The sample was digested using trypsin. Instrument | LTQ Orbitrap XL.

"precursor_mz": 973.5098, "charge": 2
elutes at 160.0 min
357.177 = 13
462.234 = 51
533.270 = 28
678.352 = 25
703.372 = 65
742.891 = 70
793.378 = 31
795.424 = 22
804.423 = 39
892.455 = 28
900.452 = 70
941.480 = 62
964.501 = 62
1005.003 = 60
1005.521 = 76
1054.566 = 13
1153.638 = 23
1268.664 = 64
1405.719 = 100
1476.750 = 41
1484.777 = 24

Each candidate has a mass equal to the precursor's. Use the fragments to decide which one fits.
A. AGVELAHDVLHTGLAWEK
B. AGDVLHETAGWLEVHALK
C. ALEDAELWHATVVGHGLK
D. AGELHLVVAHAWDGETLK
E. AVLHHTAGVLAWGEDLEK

Candidate A. For the b and y ions, the match counts are 19 for A, 1 for B, 1 for C, 2 for D and 1 for E.

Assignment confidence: 0.99
Fragment assignments: 357.177 b(4), 462.234 y(3), 533.270 y(4), 678.352 b(7), 703.372 y(6), 742.891 b(15)^2, 793.378 b(8), 795.424 y(14)^2, 804.423 y(7), 892.455 b(9), 900.452 b(17)^2, 941.480 y(8), 964.501 p-18^2, 1005.521 b(10), 1054.566 y(9), 1153.638 y(10), 1268.664 y(11), 1405.719 y(12), 1476.750 y(13), 1484.777 b(15)